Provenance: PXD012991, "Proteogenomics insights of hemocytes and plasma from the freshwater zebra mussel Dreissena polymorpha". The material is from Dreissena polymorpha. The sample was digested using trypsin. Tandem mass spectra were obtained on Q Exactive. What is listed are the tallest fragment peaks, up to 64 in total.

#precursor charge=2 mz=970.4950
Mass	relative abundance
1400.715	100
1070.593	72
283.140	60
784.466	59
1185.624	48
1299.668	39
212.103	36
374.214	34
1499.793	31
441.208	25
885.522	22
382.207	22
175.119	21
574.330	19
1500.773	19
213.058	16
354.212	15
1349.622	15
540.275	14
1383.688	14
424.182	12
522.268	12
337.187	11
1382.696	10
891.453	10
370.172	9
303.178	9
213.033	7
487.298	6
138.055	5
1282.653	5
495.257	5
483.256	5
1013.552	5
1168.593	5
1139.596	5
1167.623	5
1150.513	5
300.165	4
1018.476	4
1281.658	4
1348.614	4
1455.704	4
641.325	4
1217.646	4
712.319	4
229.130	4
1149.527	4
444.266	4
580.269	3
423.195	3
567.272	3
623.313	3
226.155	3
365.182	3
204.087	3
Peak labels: 1400.715 [y13+], 1070.593 [y10+], 283.140 [internal PNA], 784.466 [y7+], 1185.624 [y11+], 1299.668 [y12+], 212.103 [internal PN], 374.214 [y3+], 1499.793 [y14+], 441.208 [b5+], 885.522 [y8+], 382.207 [internal PNAV], 175.119 [y1+], 574.330 [y5+], 1349.622 [b14-NH3+], 540.275 [b6+], 1383.688 [y13-NH3+], 424.182 [b5-NH3+], 522.268 [b6-H2O+], 1382.696 [y13-H2O+], 891.453 [y17++], 370.172 [b4+], 303.178 [y2+], 487.298 [y4+], 1282.653 [y12-H2O+ 13C], 483.256 [internal PNAVT], 1168.593 [y11-NH3+], 1281.658 [y12-H2O+], 641.325 [b7+], 423.195 [b5-H2O+], 623.313 [b7-H2O+]
Peptide call: ASPNAVTNN(deam)GQTPLSIAQR
Est. probability: 0.99
PTMs: deamidation on N9 | Precursor mass error: -0.2 ppm | Explained intensity: 83% | Protein match: Ankyrin (DPMN_032706, A0A9D4RKC4) | Observed mass: 1938.975 Da | Residues whose order the peaks leave open: A1-S2, P3-N4, G10-Q11, P13-L14